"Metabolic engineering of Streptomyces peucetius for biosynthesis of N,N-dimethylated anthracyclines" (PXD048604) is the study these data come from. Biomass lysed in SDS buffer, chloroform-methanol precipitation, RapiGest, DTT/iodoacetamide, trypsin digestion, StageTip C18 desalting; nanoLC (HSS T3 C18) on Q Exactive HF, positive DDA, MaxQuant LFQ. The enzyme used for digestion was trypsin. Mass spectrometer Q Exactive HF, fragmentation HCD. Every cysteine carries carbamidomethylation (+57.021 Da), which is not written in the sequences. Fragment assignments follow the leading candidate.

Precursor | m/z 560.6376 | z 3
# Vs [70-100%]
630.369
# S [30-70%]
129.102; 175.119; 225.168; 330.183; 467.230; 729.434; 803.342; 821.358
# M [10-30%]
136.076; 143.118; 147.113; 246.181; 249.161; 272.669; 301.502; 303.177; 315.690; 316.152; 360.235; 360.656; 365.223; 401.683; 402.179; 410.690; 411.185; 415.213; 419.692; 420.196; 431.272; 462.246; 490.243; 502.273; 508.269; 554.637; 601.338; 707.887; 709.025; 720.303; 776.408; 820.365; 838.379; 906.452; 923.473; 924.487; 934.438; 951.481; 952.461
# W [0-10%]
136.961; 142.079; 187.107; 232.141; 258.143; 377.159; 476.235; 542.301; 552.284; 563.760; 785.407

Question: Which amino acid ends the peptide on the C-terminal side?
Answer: K = lysine.

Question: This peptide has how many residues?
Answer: 15 amino acid residues.

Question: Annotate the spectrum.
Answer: y1 (147.113) | y3 (360.235) | y4 (431.272) | y6 (630.369) | y6(2+) (315.690) | y7 (729.434) | y7(2+) (365.223) | y13(2+) (707.887) | y14(2+) (776.408) | b7 (838.379) | b7(2+) (419.692) | b8(2+) (476.235) | y1-H2O (129.102) | y5-NH3 (542.301) | b6-NH3 (720.303) | b6-NH3(2+) (360.656) | b7-H2O (820.365) | b7-NH3 (821.358) | b7-H2O(2+) (410.690) | b7-NH3(2+) (411.185) | b8-NH3 (934.438) | b8-H2O(2+) (467.230) | b10-H2O(2+) (552.284) | p-H2O(3+) (554.637)

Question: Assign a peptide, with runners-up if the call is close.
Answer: QHDREATIVAQAGRK
Reliability: 99%

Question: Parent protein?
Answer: Protein translocase subunit SecA (secA, A0ABY6I8V9), residues 475 to 489.

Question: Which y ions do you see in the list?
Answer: y1, y3, y4, y6, y7, y13 and y14.

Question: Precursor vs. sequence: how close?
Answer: Error +2.8 ppm vs. calculated m/z 560.6360.